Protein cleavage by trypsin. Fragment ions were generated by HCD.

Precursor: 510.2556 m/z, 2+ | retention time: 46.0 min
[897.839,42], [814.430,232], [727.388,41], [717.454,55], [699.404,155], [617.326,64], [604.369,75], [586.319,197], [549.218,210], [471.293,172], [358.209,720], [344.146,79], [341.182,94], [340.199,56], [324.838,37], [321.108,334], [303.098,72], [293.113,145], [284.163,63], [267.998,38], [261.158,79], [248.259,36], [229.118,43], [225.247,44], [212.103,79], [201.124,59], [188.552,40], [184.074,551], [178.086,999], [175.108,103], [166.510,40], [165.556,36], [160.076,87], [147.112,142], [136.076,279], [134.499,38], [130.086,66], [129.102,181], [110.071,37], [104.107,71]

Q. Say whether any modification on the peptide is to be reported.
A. Yes, it bears acetylation on the N-terminus.

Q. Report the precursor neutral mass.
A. (m/z − 1.00728) × 2 = 1018.497 Da.

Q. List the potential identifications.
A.
1) (ac)-YDIDLPNK, firm

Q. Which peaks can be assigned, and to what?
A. 147.112: y1+; 261.158: y2+; 358.209: y3+; 471.293: y4+; 586.319: y5+; 699.404: y6+; 814.430: y7+; 321.108: b2+; 549.218: b4+; 129.102: y1-H2O+; 130.086: y1-NH3+; 340.199: y3-H2O+; 341.182: y3-NH3+; 303.098: b2-H2O+; 178.086: a1+; 293.113: a2+; 201.124: internal DI-CO; 212.103: internal PN; 229.118: internal DI; 344.146: internal DID; 136.076: Y immonium

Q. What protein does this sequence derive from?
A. Copper transport protein ATOX1 (ATOX1, O00244), residues 31 to 38.

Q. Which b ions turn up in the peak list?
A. b2 and b4.

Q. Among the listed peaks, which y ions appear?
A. y1, y2, y3, y4, y5, y6 and y7.